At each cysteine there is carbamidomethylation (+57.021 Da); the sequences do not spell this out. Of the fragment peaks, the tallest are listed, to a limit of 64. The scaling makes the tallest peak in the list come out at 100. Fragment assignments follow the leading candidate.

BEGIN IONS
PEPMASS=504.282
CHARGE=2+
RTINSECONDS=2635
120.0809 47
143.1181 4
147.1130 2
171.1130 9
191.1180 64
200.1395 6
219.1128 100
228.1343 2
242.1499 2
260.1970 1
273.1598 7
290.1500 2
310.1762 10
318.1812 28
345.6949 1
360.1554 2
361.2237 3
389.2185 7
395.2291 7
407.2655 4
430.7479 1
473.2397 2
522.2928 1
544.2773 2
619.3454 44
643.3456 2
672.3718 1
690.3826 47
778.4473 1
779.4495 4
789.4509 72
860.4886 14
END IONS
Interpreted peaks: 120.08 imm F; 143.12 int. AV-CO; 147.11 y1; 171.11 int. AV; 191.12 a2; 219.11 b2; 242.15 int. AVA; 260.20 y2; 310.18 y5²⁺; 318.18 b3; 345.69 y6²⁺; 360.16 int. PDF; 361.22 a4; 389.22 b4; 395.23 y7²⁺; 407.27 y3; 430.75 y8²⁺; 473.24 int. PDFL; 522.29 y4; 619.35 y5; 672.37 y6-H2O; 690.38 y6; 789.45 y7; 860.49 y8
Likeliest peptide: FAVAPDFLK
Match probability: 99%
Modified residues: none | Chemical formula: C50H74N10O12 | Theoretical neutral mass: 1006.5488 Da | Intensity explained: 95%

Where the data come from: Conditions of this sample: run type: standard. Peptide fragmentation: HCD. The sample consists of synthetic peptides.